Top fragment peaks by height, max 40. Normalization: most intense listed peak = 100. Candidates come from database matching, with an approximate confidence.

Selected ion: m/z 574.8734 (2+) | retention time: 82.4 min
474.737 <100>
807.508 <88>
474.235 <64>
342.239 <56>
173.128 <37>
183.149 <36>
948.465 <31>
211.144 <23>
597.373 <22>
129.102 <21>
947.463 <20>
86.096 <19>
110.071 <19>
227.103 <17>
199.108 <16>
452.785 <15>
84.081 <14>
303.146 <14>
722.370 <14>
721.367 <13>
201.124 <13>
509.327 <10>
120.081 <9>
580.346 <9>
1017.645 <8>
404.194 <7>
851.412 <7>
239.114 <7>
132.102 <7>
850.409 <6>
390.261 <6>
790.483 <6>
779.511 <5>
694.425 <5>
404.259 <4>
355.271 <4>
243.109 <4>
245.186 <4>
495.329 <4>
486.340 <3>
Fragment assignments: 132.10 = y1 +L, 245.19 = y2 +I, 342.24 = y3 +P, 355.27 = b3 +KLL, 597.37 = b5 +NQ, 694.43 = b6 +P, 807.51 = b7 +I, 404.26 = b7²⁺, 452.79 = b8²⁺ +P, 1017.65 = b9 +I, 509.33 = b9²⁺, 580.35 = b5-NH3, 790.48 = b7-NH3, 779.51 = a7, 84.08 = Imm-K-NH3, 86.10 = Imm-L/I
Best match: KLLNQPIPIL, 0.99
Theoretical neutral mass: 1147.7329 Da; Error: -0.6 ppm; Bonds covered: 6 of 9; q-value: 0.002; From protein: Exportin-6 (XPO6, Q96QU8); Protein positions: 229-238; Species: Homo sapiens; Order not shown by the fragments: K1-L3, N4-Q5

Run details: The specimen is from Homo sapiens. Sample conditions: run type: fraction series; strain: SK-N-MC expressing HLA-A*02:01; material: cells; health: Ewing sarcoma; treatment: interferon gamma; dose: 100 IU/mL; time: 24 h; extract: HLA class I peptides (bb7.2 immunoprecipitation); fraction: 10. Prep note: protease digestion skipped. MS2 spectra: HCD, acquired on Orbitrap Fusion.